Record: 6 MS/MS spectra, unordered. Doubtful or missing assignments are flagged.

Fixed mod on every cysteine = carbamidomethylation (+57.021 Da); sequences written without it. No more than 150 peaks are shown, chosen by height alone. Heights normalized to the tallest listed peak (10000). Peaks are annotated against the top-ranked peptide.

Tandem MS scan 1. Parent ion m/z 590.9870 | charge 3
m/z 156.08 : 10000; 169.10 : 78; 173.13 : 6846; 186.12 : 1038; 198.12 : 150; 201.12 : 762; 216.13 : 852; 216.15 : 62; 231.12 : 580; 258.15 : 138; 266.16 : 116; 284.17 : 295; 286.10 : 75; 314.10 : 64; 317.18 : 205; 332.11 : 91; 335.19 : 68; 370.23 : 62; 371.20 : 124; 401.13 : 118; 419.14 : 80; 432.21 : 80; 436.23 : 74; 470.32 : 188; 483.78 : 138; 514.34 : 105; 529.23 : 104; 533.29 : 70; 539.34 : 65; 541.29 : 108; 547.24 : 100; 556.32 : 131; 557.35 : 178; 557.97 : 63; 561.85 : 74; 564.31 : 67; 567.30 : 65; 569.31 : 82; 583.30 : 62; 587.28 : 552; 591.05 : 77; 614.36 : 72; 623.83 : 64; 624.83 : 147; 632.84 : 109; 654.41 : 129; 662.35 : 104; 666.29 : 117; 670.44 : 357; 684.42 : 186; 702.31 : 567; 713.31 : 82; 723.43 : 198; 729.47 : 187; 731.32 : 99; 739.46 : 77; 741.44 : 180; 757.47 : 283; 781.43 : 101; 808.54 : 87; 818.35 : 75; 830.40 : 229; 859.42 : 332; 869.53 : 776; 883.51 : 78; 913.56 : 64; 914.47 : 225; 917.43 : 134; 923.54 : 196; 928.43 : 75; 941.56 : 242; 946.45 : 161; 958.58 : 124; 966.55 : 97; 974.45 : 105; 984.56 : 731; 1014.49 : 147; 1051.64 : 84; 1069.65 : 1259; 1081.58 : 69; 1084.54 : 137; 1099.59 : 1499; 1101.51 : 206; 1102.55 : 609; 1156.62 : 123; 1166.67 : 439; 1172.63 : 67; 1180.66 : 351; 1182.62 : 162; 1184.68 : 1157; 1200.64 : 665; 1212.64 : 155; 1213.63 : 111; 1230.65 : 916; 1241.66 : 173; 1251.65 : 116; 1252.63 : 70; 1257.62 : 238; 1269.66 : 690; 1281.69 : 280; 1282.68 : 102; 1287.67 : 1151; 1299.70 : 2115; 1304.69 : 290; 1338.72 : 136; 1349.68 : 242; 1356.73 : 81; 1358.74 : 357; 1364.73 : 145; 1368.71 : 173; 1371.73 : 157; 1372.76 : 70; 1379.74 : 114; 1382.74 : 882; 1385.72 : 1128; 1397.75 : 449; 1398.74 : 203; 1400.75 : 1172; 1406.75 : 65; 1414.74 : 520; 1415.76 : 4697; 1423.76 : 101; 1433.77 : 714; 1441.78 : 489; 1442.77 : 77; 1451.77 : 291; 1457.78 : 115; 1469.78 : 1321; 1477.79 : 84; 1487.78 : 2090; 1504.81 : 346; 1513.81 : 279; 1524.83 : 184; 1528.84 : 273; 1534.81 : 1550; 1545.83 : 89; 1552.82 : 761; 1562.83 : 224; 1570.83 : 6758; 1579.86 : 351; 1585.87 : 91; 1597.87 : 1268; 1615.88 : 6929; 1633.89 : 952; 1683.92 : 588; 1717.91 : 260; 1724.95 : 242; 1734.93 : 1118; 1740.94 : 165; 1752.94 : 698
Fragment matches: y1 +H (156.08) | y2 +K (284.17) | y3 +S (371.20) | y5 +DT (587.28) | y6 +D (702.31) | y7 +K (830.40) | y8 +S (917.43) | y9 +P (1014.49) | y10 +S (1101.51) | y11 +R (1257.62) | y12 +K (1385.72) | y13 +K (1513.81) | y14 +G (1570.83) | y15 +I (1683.92) | b2 +SI (201.12) | b3 +G (258.15) | b5 +KK (514.34) | b6 +R (670.44) | b7 +S (757.47) | b9 +PS (941.56) | b10 +K (1069.65) | b11 +D (1184.68) | b12 +D (1299.70) | b13 +T (1400.75) | b14 +S (1487.78) | b15 +K (1615.88) | y2-H2O (266.16) | y14-H2O (1552.82) | b7-H2O (739.46) | b7-H2O++ (370.23) | b9-H2O (923.54) | b10-H2O (1051.64) | b11-H2O (1166.67) | b12-H2O (1281.69) | b12-NH3 (1282.68) | b13-H2O (1382.74) | b14-H2O (1469.78) | b15-H2O (1597.87) | a2 (173.13) | a7 (729.47) | a9 (913.56) | a13 (1372.76) | internal GK (186.12) | internal SK-H2O (198.12) | internal SK (216.13) | internal DDT-H2O (314.10) | internal TSK (317.18) | internal DDT (332.11) | internal DDTS (419.14) | internal DTSK (432.21) | internal GKKR (470.32)
Best hit: SIGKKRSPSKDDTSKH
Certainty: near certain, 99%
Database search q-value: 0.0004
Species: Caenorhabditis elegans
Precursor neutral mass: 1769.939 Da

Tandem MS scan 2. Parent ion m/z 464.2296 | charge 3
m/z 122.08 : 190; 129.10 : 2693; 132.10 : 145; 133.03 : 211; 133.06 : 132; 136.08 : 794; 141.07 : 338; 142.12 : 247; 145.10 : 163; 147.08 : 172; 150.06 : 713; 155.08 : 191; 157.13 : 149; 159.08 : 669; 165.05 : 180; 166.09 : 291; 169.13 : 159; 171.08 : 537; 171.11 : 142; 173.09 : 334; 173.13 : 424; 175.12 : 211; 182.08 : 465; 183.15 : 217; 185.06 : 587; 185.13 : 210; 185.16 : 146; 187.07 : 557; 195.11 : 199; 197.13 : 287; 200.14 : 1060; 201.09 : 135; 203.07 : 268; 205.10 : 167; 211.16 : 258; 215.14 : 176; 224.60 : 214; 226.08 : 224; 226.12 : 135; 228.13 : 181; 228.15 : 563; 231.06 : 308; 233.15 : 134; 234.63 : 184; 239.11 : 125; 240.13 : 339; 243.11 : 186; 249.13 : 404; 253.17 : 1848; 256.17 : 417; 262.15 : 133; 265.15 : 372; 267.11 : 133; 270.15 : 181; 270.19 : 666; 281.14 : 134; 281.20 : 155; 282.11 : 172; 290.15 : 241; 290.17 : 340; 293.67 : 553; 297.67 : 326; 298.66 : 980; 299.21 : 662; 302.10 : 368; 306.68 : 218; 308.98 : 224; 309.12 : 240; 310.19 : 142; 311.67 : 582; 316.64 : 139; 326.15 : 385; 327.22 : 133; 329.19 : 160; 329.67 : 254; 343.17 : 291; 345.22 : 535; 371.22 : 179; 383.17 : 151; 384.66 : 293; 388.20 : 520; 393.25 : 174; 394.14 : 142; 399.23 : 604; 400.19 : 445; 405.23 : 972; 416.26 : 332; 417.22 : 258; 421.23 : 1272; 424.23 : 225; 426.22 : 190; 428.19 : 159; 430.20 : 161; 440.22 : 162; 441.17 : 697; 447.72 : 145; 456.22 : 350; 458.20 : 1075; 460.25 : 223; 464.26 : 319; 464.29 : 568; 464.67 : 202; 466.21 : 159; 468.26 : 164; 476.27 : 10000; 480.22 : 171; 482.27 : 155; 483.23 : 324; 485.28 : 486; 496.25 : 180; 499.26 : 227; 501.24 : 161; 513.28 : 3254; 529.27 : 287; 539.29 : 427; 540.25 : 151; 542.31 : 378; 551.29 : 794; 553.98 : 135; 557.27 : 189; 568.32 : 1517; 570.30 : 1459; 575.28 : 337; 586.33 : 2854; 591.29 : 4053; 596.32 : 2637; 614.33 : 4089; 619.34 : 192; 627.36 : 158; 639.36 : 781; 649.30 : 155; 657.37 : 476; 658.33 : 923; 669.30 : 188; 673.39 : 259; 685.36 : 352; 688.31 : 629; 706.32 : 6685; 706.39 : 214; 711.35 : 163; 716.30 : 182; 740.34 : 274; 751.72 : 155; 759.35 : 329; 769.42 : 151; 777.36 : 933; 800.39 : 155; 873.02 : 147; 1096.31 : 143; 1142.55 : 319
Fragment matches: y1 +M (150.06) | y2 +V (249.13) | y3 +R (405.23) | y4 +A (476.27) | y5 +D (591.29) | y6 +D (706.32) | y7 +A (777.36) | b2 +LR (270.19) | b3 +E (399.23) | b4 +N (513.28) | b5 +T (614.33) | b6 +A (685.36) | b7 +D (800.39) | b10 +DAR (1142.55) | y3-NH3 (388.20) | y6-H2O (688.31) | y7-H2O (759.35) | b2-NH3 (253.17) | b4-NH3 (496.25) | b5-H2O (596.32) | b5-H2O++ (298.66) | a4 (485.28) | a5 (586.33) | a6 (657.37) | internal TA-CO (145.10) | internal TA-H2O (155.08) | internal AD-CO (159.08) | internal TA (173.09) | internal AD (187.07) | internal DD-CO (203.07) | internal AR (228.15) | internal DD (231.06) | internal ADD (302.10) | internal ARV (327.22) | internal DAR (343.17) | internal REN (400.19) | internal DDAR (458.20) | internal RENT (501.24)
Best hit: LRENTADDARVM
Certainty: near certain, 99%
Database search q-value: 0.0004
Species: Caenorhabditis elegans
Precursor neutral mass: 1389.667 Da

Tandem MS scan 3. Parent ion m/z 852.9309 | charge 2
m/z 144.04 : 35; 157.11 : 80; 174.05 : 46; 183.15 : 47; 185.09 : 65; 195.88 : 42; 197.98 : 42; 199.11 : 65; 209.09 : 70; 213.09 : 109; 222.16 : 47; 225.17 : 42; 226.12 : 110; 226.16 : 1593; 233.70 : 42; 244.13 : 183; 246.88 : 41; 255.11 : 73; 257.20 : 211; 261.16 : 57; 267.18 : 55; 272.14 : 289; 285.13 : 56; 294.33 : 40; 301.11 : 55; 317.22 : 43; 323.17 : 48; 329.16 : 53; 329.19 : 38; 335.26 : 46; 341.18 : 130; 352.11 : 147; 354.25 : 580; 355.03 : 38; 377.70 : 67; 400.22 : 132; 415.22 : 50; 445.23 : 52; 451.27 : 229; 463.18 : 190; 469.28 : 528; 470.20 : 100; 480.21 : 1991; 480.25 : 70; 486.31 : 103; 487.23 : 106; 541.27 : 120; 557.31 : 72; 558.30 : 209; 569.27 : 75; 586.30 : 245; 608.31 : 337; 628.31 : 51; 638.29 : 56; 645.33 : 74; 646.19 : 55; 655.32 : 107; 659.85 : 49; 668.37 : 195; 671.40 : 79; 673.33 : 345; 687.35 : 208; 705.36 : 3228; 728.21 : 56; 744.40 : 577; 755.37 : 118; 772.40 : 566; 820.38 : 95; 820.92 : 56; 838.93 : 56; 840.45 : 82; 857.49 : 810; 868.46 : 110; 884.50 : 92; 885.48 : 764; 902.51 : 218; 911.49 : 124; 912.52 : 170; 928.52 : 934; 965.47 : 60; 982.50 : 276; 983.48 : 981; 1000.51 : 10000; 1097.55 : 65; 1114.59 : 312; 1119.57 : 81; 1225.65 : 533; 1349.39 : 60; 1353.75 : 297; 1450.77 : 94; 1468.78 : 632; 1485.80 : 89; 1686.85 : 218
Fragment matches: y2 +DW[Dioxidation] (352.11) | y3 +K (480.21) | y4 +K (608.31) | y5 +P (705.36) | y6 +D (820.38) | y9 +SVI (1119.57) | b2 +RD (272.14) | b3 +G (329.16) | b5 +SA (487.23) | b6 +V (586.30) | b7 +S (673.33) | b8 +V (772.40) | b9 +I (885.48) | b10 +D (1000.51) | b11 +P (1097.55) | b12 +K (1225.65) | b13 +K (1353.75) | b14 +D (1468.78) | y3-NH3 (463.18) | y5-H2O (687.35) | b2-NH3 (255.11) | b5-NH3 (470.20) | b6-NH3 (569.27) | b7-H2O (655.32) | b8-NH3 (755.37) | b8-H2O++ (377.70) | b9-NH3 (868.46) | b10-H2O (982.50) | b10-NH3 (983.48) | b13-H2O++ (668.37) | b14-H2O (1450.77) | a6 (558.30) | a7 (645.33) | a8 (744.40) | a9 (857.49) | internal DP-CO (185.09) | internal DP (213.09) | internal PK (226.16) | internal KD (244.13) | internal KK (257.20) | internal DPK (341.18) | internal PKK (354.25) | internal SVID (415.22) | internal DPKK (469.28)
Best hit: RDGSAVSVIDPKKDW[Dioxidation]
Certainty: very likely, 90%
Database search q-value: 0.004
Species: Caenorhabditis elegans
Precursor neutral mass: 1703.847 Da

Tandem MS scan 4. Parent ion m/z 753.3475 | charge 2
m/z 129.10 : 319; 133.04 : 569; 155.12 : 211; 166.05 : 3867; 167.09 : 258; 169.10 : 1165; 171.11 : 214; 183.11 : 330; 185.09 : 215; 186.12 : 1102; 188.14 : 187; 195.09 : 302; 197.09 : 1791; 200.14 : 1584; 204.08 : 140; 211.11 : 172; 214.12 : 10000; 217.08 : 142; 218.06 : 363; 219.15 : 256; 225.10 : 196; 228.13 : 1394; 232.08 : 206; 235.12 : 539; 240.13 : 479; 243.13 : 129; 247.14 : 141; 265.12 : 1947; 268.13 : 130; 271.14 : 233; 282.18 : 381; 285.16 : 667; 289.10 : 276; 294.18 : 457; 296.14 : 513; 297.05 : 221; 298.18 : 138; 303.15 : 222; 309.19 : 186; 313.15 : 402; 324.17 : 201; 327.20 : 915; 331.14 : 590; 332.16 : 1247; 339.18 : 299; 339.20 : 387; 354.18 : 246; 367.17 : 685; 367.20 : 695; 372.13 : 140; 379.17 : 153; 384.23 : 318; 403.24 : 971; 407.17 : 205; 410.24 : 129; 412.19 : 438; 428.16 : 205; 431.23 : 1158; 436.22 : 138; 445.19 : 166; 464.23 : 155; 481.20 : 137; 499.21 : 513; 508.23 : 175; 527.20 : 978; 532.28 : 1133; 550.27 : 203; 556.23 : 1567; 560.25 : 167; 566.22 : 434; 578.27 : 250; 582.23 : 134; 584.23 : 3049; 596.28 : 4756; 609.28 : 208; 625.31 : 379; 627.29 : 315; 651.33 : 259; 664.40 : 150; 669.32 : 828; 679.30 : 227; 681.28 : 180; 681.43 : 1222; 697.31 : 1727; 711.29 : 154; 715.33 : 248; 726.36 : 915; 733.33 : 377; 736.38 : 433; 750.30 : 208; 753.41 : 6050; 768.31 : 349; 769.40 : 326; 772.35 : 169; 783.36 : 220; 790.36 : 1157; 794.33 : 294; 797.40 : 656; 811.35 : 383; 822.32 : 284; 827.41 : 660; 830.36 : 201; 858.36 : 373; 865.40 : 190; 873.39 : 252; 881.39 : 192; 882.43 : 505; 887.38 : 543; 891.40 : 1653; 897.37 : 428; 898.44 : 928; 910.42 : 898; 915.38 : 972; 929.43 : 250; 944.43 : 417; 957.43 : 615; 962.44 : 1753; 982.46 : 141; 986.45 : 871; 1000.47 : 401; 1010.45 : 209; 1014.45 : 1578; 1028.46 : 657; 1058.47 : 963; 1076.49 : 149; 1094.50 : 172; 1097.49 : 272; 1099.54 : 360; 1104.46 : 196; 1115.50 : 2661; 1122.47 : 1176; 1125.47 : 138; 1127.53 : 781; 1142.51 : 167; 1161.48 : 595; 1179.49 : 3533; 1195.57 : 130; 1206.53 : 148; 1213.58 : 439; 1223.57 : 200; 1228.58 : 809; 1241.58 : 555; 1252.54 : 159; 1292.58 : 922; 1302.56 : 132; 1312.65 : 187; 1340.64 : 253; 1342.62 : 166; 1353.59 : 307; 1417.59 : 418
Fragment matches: y1 +M[Oxidation] (166.05) | y2 +V (265.12) | y3 +F (412.19) | y5 +PS (596.28) | y6 +H (733.33) | y7 +G (790.36) | y8 +T (891.40) | y9 +A (962.44) | y10 +C (1122.47) | y11 +G (1179.49) | y12 +L (1292.58) | b2 +VN (214.12) | b3 +L (327.20) | b4 +G (384.23) | b9 (910.42) | b11 +PS (1094.50) | b12 +F (1241.58) | b13 +V (1340.64) | y5-CH4SO (532.28) | y5-H2O (578.27) | y6-H2O (715.33) | y7-CH4SO (726.36) | y7-H2O (772.35) | y8-CH4SO (827.41) | y8-H2O (873.39) | y9-CH4SO (898.44) | y9-H2O (944.43) | y10-CH4SO (1058.47) | y10-H2O (1104.46) | y11-CH4SO (1115.50) | y11-H2O (1161.48) | y12-CH4SO (1228.58) | y13-CH4SO (1342.62) | b2-NH3 (197.09) | b3-H2O (309.19) | b4-NH3 (367.20) | b11-H2O (1076.49) | b12-H2O (1223.57) | a2 (186.12) | a9 (882.43) | a12 (1213.58) | a13 (1312.65) | internal GH-CO (167.09) | internal LG (171.11) | internal PS (185.09) | internal GH (195.09) | internal NL-CO (200.14) | internal CA-CO (204.08) | internal GC (218.06) | internal FV-CO (219.15) | internal NL (228.13) | internal CA (232.08) | internal HP (235.12) | internal FV (247.14) | internal NLG (285.16) | internal GCA (289.10) | internal TGH (296.14) | internal LGC (331.14) | internal PSF (332.16) | internal ATGH (367.17) | internal GHPS (379.17) | internal PSFV (431.23) | internal NLGC (445.19) | imm. C(cam) (133.04)
Best hit: VNLGCATGHPSFVM[Oxidation]
Certainty: near certain, 99%
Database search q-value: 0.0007
Species: Caenorhabditis elegans
Precursor neutral mass: 1504.680 Da

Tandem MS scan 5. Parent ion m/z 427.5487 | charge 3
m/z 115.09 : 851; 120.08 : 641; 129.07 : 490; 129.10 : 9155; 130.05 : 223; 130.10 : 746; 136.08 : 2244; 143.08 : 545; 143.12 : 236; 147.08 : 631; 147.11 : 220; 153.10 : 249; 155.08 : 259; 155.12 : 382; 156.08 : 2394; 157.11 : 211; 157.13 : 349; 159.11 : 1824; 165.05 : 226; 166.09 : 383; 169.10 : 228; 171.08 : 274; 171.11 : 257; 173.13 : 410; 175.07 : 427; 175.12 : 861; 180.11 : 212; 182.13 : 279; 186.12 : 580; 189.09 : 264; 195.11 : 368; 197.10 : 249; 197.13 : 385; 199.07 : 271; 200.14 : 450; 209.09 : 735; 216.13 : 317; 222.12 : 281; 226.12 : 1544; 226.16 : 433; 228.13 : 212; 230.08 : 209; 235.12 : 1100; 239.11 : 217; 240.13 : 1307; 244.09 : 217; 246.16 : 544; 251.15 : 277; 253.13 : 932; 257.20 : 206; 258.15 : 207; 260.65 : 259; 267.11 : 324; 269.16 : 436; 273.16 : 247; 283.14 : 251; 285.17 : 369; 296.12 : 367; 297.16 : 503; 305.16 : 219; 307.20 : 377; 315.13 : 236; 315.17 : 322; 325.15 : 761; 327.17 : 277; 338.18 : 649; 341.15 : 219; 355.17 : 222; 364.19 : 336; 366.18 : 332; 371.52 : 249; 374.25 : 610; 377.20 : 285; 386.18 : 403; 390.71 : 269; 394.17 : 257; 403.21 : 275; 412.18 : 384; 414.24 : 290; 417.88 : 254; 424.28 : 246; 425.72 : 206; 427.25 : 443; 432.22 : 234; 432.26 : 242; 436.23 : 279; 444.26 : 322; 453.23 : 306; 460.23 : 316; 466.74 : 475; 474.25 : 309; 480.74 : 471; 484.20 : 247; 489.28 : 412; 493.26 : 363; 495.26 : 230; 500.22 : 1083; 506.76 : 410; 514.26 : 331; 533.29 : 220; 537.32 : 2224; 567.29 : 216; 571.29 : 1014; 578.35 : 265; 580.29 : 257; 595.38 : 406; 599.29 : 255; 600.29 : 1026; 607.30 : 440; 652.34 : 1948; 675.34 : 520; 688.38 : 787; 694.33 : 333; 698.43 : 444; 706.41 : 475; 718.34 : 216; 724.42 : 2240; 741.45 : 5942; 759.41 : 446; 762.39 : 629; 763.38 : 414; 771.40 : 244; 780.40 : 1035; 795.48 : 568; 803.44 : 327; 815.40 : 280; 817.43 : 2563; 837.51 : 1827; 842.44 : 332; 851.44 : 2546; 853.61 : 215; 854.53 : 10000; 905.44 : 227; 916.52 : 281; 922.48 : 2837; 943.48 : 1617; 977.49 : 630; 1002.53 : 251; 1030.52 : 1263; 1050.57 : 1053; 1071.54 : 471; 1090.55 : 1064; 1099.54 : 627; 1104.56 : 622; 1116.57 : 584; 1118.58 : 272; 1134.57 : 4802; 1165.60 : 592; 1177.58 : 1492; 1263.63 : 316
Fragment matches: y2 +RY (338.18) | y4 +KA (537.32) | y4++ (269.16) | y5 +D (652.34) | y6 +Q (780.40) | y6++ (390.71) | y7 +A (851.44) | y8 +A (922.48) | y9 +K (1050.57) | y10 +D (1165.60) | b2 +ND (230.08) | y4-NH3++ (260.65) | y6-H2O (762.39) | y6-NH3 (763.38) | y8-NH3 (905.44) | y8-NH3++ (453.23) | b3-NH3 (341.15) | b3-NH3++ (171.08) | b4-NH3 (412.18) | imm. Y (136.08)
Best hit: NDKAAQDKARY via the M+1 peak
Certainty: likely, 70%
Not ruled out: N[Deamidated]DKAAQDKARY, long shot, 20%
Either deamidation, or the instrument picked a heavier isotope.
Species: Caenorhabditis elegans
Precursor neutral mass: 1279.624 Da (M+1 peak)

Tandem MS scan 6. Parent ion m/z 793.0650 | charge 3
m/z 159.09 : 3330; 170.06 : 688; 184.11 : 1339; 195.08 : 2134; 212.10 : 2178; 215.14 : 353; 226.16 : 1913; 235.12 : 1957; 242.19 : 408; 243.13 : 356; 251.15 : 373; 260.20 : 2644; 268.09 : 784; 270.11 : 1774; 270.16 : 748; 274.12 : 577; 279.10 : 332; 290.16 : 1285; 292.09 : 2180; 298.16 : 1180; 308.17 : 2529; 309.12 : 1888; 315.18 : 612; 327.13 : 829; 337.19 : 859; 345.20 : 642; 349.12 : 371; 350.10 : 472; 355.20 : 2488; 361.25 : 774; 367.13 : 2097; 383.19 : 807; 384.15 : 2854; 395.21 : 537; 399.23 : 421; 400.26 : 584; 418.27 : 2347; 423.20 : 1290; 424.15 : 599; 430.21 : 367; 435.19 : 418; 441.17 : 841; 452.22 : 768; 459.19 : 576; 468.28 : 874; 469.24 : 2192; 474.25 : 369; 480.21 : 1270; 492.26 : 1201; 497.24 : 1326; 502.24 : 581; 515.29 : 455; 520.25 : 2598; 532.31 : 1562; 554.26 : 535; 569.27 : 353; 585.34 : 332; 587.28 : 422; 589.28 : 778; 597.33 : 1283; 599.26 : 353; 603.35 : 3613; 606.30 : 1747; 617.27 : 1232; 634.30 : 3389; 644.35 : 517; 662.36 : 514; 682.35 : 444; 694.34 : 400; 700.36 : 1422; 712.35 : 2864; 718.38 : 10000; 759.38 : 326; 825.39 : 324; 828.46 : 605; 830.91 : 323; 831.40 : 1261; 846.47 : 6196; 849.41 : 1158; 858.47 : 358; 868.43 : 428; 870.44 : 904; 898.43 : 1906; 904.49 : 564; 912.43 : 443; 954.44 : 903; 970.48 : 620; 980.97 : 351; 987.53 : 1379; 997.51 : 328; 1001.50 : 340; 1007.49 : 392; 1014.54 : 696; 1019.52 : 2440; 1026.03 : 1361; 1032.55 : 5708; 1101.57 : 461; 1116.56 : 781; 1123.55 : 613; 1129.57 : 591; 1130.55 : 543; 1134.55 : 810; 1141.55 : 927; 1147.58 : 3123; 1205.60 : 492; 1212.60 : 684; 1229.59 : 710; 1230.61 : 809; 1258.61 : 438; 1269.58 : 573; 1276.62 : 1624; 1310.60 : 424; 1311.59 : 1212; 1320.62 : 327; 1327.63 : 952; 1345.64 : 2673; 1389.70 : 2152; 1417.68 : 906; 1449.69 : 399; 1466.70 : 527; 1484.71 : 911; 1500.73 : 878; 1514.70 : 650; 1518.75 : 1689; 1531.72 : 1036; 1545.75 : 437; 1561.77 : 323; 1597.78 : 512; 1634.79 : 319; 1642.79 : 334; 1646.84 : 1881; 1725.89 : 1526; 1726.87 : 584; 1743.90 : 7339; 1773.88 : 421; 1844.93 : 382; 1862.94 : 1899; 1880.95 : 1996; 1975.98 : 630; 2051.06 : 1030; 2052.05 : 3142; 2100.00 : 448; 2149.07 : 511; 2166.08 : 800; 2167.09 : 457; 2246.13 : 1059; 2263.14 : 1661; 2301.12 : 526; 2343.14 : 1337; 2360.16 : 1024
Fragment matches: y2 +IK (260.20) | y3 +T (361.25) | y4 +G (418.27) | y5 +N (532.31) | y6 +A (603.35) | y7 +D (718.38) | y8 +K (846.47) | y9 +W (1032.55) | y10 +D (1147.58) | y11 +E (1276.62) | y12 +L (1389.70) | y13 +E (1518.75) | y14 +K (1646.84) | y15 +P (1743.90) | y16 +H (1880.95) | y18 +GI (2051.06) | y18++ (1026.03) | y19 +D (2166.08) | y20 +P (2263.14) | b2 +NP (212.10) | b3 +D (327.13) | b4 +G (384.15) | b5 +I (497.24) | b6 +H (634.30) | b10 (1101.57) | b11 +E (1230.61) | b12 +D (1345.64) | b13 +W (1531.72) | y2-H2O (242.19) | y4-H2O (400.26) | y5-NH3 (515.29) | y6-H2O (585.34) | y7-H2O (700.36) | y8-H2O (828.46) | y9-H2O (1014.54) | y10-H2O (1129.57) | y10-NH3 (1130.55) | y11-H2O (1258.61) | y13-H2O (1500.73) | y15-H2O (1725.89) | y16-H2O (1862.94) | y19-NH3 (2149.07) | y20-NH3 (2246.13) | y20-NH3++ (1123.55) | b2-NH3 (195.08) | b3-H2O (309.12) | b4-NH3 (367.13) | b5-NH3 (480.21) | b6-NH3 (617.27) | b9-H2O (970.48) | b11-H2O (1212.60) | b12-H2O (1327.63) | b13-NH3 (1514.70) | b14-NH3 (1642.79) | b19-H2O (2100.00) | a2 (184.11) | a5 (469.24) | a6 (606.30) | internal TI (215.14) | internal PK (226.16) | internal HP (235.12) | internal EL (243.13) | internal IH (251.15) | internal PDG (270.11) | internal GIH (308.17) | internal WK (315.18) | internal PKE-H2O (337.19) | internal PKE (355.20) | internal PDGI (383.19) | internal DGIH (423.20) | internal DWK (430.21) | internal PKEL (468.28) | internal HPKE (492.26) | internal PDGIH (520.25) | internal PKELE (597.33) | internal PKELED (712.35) | imm. W (159.09) | y15-H2O iso1 (1726.87) | y19 iso1 (2167.09)
Best hit: NPDGIHPKELEDWKDANGTIK
Certainty: near certain, 99%
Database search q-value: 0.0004
Species: Caenorhabditis elegans
Precursor neutral mass: 2376.173 Da

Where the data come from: The sample material stems from Caenorhabditis elegans. Protein digestion was performed with chymotrypsin.